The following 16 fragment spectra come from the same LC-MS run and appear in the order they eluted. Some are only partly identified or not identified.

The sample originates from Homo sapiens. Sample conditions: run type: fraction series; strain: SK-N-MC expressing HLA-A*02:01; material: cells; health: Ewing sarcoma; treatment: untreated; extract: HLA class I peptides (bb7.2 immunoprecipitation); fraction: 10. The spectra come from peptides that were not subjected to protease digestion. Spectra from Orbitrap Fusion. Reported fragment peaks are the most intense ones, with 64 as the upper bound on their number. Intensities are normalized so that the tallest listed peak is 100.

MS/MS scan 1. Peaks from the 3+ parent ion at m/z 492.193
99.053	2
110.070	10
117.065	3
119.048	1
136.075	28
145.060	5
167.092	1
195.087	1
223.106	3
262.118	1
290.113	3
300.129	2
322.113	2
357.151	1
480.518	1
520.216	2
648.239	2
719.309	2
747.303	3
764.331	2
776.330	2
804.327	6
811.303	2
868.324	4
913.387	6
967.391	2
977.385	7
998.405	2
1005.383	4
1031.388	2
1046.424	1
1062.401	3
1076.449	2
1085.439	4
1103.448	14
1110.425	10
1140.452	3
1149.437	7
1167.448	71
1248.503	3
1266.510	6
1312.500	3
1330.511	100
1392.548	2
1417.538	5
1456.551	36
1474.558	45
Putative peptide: GSYGGM(+15.99)DRDYGHGS
Est. probability: 95%
Also possible: nothing close
Formula: C59H83N19O24S
Identified fragments:
300.129,y3
357.151,y4
520.216,y5
1110.425,y10
1167.448,y11
1330.511,y12
1417.538,y13
145.060,b2
1312.500,b12
1046.424,y10-CH4SO
1103.448,y11-CH4SO
1149.437,y11-H2O
1266.510,y12-CH4SO
290.113,b3-H2O
776.330,b8-CH4SO
1248.503,b12-CH4SO
648.239,b12-NH3^2
117.065,a2
1474.558,precursor
167.092,internal-GH-CO
195.087,internal-GH
110.070,Imm-H
136.075,Imm-Y

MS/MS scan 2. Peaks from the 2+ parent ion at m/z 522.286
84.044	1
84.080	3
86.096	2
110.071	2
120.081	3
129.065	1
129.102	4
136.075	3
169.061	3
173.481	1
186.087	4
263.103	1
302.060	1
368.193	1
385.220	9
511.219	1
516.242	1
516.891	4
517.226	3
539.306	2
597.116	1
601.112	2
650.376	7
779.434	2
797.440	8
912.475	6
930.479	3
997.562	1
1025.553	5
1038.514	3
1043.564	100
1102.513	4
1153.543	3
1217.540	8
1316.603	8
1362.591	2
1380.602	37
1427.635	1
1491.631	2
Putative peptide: RLDHKFDL
Est. probability: 75%
Also possible: nothing close
Identified fragments:
385.220,b3
650.376,b5
797.440,b6
912.475,b7
368.193,b3-NH3
779.434,b6-H2O
1043.564,precursor
84.080,Imm-K-NH3
86.096,Imm-L/I
110.071,Imm-H
120.081,Imm-F

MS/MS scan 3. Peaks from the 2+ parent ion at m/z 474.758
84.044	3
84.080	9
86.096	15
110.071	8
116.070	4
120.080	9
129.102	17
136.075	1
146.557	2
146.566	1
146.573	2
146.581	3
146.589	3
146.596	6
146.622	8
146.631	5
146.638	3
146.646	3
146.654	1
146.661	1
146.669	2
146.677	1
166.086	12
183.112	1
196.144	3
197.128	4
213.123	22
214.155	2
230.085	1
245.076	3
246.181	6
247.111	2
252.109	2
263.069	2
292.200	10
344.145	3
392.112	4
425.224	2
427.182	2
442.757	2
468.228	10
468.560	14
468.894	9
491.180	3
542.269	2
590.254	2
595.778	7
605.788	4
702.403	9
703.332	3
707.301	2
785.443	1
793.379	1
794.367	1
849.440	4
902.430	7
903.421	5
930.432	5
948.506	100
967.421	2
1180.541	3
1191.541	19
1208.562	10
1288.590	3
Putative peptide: VM(+15.99)DEVIKV
Est. probability: 85%
Also possible: nothing close
Formula: C41H73N9O14S
Identified fragments:
246.181,y2
702.403,y6
849.440,y7
425.224,y7^2
247.111,b2
491.180,b4
590.254,b5
703.332,b6
785.443,y7-CH4SO
183.112,b2-CH4SO
427.182,b4-CH4SO
442.757,precursor-CH4SO^2
948.506,precursor
84.044,Imm-E-H2O
84.080,Imm-K-NH3
86.096,Imm-L/I

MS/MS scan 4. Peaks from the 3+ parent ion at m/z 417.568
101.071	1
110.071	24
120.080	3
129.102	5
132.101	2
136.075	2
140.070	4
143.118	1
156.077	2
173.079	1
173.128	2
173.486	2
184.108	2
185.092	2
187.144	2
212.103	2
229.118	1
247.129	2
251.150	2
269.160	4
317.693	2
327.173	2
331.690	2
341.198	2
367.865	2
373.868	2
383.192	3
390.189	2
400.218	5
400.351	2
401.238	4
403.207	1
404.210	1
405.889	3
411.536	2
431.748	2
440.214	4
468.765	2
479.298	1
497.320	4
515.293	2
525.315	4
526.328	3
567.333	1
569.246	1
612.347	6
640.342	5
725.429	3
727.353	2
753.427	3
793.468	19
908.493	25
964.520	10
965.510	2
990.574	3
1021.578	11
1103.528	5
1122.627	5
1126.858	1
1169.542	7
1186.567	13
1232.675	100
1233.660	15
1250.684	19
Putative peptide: QTLDGRTPLHL
Est. probability: 99%
Also possible: nothing close
Formula: C54H91N17O17
Identified fragments:
132.101,y1
269.160,y2
479.298,y4
793.468,y7
908.493,y8
1021.578,y9
341.198,y9^3
1122.627,y10
251.150,y2-H2O
212.103,b2-H2O
440.214,b4-H2O
327.173,b6-H2O^2
964.520,b9-H2O
965.510,b9-NH3
101.071,a1
1250.684,precursor
110.071,Imm-H

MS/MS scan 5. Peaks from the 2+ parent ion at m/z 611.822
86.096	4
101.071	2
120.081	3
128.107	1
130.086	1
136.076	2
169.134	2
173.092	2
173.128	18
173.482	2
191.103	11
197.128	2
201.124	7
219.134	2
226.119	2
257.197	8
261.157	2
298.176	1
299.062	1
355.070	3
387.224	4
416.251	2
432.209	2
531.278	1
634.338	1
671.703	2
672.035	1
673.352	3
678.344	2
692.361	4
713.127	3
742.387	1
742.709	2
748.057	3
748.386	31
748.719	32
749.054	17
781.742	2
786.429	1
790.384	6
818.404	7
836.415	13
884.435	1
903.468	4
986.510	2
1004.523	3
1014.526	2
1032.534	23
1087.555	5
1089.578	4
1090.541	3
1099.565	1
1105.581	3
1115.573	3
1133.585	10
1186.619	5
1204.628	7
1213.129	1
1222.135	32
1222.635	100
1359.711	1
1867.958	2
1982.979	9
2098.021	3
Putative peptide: KTSDIFGSPVTA
Est. probability: 98%
Also possible: nothing close
Formula: C54H87N13O19
Identified fragments:
191.103,y2
387.224,y4
531.278,y6
678.344,y7
432.209,b4
692.361,b6
836.415,b8
1032.534,b10
1133.585,b11
173.092,y2-H2O
818.404,b8-H2O
1014.526,b10-H2O
1115.573,b11-H2O
1222.635,precursor
298.176,internal-PVT
86.096,Imm-L/I
120.081,Imm-F

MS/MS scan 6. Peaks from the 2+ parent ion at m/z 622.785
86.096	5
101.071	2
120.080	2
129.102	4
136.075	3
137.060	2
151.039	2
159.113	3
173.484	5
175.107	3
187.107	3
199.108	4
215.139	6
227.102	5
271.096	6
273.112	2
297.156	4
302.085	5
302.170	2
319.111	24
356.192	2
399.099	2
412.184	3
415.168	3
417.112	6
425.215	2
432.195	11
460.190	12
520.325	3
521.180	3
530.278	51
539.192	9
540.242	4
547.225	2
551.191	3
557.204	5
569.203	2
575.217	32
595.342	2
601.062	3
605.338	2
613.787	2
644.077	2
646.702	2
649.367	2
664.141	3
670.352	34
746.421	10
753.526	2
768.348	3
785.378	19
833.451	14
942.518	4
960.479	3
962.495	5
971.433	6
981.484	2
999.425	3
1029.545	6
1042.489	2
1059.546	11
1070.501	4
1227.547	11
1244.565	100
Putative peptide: no peptide assigned
A peptide near this m/z would explain some peaks: SVPESPEFVRV, 2+, precursor 623.33. Ions: b2 187.107, y4 520.325, y5 649.367, y6 746.421, y7 833.451, y8 962.495, y9 1059.546

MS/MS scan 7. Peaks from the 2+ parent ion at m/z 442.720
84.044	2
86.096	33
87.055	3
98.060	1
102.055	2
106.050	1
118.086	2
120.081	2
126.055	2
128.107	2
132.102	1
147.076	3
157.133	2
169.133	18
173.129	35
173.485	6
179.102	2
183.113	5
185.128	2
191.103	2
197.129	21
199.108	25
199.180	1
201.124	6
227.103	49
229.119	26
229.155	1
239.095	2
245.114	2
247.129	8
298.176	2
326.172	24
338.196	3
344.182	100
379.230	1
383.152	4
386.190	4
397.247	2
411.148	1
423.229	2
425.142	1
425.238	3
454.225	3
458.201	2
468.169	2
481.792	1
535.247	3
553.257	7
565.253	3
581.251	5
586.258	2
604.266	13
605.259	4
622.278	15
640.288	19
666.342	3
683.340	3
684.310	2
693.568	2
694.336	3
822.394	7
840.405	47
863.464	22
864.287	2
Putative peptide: no confident match

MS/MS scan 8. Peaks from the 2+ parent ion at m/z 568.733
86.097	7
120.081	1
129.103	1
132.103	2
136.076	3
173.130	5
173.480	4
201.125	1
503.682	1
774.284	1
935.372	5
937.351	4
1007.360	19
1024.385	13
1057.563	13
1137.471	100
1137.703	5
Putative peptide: no peptide assigned

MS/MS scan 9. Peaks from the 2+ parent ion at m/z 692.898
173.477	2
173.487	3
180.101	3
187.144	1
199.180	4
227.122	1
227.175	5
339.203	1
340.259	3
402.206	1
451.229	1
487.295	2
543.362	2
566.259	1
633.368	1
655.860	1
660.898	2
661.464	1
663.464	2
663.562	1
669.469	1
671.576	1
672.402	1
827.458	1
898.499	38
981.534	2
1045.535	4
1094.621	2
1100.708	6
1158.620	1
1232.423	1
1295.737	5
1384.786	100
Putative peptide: LLLM(+15.99)PEEARLLA
Est. probability: 98%
Also possible: nothing close
Formula: C62H109N15O18S
Identified fragments:
543.362,y5
672.402,y6
898.499,y8
1045.535,y9
1158.620,y10
227.175,b2
340.259,b3
487.295,b4
1295.737,b11
981.534,y9-CH4SO
1094.621,y10-CH4SO
199.180,a2
660.898,precursor-CH4SO^2
1384.786,precursor

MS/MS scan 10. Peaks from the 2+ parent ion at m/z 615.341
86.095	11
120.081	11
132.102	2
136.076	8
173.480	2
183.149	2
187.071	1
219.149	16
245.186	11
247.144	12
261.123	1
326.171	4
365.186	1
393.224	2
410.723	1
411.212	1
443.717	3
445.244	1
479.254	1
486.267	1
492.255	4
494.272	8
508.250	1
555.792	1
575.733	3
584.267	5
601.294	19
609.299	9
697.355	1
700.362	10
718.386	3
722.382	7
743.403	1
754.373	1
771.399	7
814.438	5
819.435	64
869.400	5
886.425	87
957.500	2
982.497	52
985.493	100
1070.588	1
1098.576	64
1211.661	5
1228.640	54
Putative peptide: RLSEDVADVLL
Est. probability: 98%
Also possible: nothing close
Formula: C53H92N14O19
Identified fragments:
132.102,y1
245.186,y2
486.267,b4
601.294,b5
700.362,b6
771.399,b7
886.425,b8
443.717,b8^2
985.493,b9
1098.576,b10
584.267,b5-NH3
754.373,b7-NH3
869.400,b8-NH3
743.403,a7
957.500,a9
1070.588,a10
187.071,internal-AD
86.095,Imm-L/I

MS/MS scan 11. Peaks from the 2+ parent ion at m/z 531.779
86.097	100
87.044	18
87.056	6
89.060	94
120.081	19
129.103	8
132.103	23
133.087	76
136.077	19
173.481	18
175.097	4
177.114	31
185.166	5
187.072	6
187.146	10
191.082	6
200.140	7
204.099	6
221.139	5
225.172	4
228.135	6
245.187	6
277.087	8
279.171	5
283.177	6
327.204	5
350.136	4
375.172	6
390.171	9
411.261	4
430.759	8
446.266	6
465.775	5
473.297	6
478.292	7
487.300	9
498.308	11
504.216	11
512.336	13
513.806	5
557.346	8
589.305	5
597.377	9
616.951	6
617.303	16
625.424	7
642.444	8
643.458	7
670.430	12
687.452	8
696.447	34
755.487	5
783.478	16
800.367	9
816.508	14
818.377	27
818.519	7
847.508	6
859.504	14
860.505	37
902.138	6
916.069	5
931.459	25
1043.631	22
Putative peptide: NIM(+15.99)EISNLL
Est. probability: 95%
Also possible: nothing close
Formula: C45H79N11O16S
Identified fragments:
132.103,y1
245.187,y2
446.266,y4
228.135,b2
375.172,b3
504.216,b4
617.303,b5
818.377,b7
931.459,b8
800.367,b7-H2O
87.056,a1
200.140,a2
589.305,a5
390.171,internal-IM(+15.99)E
86.097,Imm-L/I

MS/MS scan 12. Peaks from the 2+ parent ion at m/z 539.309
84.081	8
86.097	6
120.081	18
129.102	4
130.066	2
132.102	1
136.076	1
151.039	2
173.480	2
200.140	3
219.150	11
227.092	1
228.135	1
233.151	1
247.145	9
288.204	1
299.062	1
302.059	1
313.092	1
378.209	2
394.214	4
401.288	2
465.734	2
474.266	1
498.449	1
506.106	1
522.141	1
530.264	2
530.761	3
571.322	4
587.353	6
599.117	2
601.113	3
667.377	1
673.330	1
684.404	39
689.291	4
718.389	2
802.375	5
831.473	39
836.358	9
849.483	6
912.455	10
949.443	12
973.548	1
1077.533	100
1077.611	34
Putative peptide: unknown

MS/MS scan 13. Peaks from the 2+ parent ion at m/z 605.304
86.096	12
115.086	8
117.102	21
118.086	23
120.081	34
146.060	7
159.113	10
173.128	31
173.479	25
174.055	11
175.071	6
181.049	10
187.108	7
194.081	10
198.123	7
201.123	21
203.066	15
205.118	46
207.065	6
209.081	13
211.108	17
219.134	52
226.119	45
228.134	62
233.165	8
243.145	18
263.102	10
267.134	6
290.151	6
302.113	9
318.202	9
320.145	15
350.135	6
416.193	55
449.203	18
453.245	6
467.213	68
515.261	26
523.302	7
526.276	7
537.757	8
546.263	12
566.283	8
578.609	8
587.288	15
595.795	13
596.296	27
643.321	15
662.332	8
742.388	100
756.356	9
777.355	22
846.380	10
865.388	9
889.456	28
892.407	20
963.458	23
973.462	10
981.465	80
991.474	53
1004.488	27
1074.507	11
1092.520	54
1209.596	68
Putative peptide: unknown

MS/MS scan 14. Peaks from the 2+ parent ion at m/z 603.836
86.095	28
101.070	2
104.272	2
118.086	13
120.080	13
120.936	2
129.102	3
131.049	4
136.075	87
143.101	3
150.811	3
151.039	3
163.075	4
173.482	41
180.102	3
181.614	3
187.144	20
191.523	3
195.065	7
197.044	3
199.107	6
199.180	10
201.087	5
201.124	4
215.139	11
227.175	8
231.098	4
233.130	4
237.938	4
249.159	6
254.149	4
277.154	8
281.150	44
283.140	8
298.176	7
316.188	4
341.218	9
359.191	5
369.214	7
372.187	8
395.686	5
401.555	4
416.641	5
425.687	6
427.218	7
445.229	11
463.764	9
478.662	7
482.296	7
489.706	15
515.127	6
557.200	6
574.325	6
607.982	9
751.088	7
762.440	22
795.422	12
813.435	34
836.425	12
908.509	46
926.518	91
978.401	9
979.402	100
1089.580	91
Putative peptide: TLTEPTGLLYV
Est. probability: 95%
Also possible: nothing close
Formula: C56H91N11O18
Identified fragments:
118.086,y1
281.150,y2
762.440,y7
215.139,b2
316.188,b3
445.229,b4
813.435,b8
926.518,b9
1089.580,b10
298.176,b3-H2O
427.218,b4-H2O
795.422,b8-H2O
908.509,b9-H2O
187.144,a2
199.107,internal-PT
199.180,internal-LL-CO
227.175,internal-LL
231.098,internal-TE
249.159,internal-LY-CO
277.154,internal-LY
369.214,internal-PTGL
482.296,internal-PTGLL
86.095,Imm-L/I
136.075,Imm-Y

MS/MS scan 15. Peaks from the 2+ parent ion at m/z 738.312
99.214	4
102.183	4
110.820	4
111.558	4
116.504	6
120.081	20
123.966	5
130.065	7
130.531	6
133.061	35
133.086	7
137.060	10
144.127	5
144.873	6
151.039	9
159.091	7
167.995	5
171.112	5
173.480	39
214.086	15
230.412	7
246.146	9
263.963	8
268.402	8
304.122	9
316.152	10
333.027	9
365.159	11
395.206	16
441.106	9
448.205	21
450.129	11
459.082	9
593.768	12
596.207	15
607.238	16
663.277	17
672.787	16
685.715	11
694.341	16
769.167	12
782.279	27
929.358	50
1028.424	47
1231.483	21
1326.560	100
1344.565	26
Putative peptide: FM(+15.99)GDEWFVDSLN
Est. probability: 95%
Also possible: nothing close
Formula: C67H90N14O22S
Identified fragments:
133.061,y1
246.146,y2
448.205,y4
694.341,y6
596.207,b5
782.279,b6
929.358,b7
1028.424,b8
316.152,y3-NH3
120.081,Imm-F
159.091,Imm-W

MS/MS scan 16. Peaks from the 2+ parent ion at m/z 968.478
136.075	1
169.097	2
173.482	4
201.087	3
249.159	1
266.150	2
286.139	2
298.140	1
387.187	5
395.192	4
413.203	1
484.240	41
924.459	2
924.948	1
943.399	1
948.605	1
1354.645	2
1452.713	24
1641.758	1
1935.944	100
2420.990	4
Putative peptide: no reliable match